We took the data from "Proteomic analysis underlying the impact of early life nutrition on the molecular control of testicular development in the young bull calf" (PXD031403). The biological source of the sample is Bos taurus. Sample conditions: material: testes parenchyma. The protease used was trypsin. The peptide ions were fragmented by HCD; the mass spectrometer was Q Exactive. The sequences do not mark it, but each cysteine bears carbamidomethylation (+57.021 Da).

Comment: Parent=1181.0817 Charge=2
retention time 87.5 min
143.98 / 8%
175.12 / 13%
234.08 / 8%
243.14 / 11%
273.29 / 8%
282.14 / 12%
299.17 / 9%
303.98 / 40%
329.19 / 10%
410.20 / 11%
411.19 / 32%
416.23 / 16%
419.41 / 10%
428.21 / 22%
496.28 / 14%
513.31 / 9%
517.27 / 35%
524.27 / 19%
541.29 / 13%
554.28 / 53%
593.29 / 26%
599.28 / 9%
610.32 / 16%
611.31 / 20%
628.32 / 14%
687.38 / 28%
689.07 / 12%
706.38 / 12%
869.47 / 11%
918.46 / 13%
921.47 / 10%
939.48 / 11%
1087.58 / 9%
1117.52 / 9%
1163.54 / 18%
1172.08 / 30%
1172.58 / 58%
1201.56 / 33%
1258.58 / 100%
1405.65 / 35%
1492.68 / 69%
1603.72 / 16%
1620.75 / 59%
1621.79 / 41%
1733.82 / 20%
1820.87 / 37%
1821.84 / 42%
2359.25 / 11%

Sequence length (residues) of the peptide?
Length: 22 residues.

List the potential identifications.
QGLEISIQSFGPCQEGITSGPR
Probability: 0.99

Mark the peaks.
1258.58: y12 | 1492.68: y14 | 1620.75: y15 | 1172.58: precursor-NH3^2 | 1820.87: y17 | 517.27: y5 | 1405.65: y13 | 1201.56: y11 | 411.19: b4-NH3 | 1172.08: precursor-H2O^2 | 687.38: y7 | 428.21: b4 | 611.31: b6-NH3 | 1733.82: y16 | 524.27: b5-NH3 | 610.32: b6-H2O | 416.23: y4 | 1603.72: y15-NH3 | 628.32: b6 | 541.29: b5 | 175.12: y1 | 282.14: b3-NH3 | 243.14: int. LE | 869.47: b8 | 939.48: b9-NH3 | 410.20: b4-H2O | 329.19: y3 | 299.17: b3

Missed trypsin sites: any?
Missed sites: 0.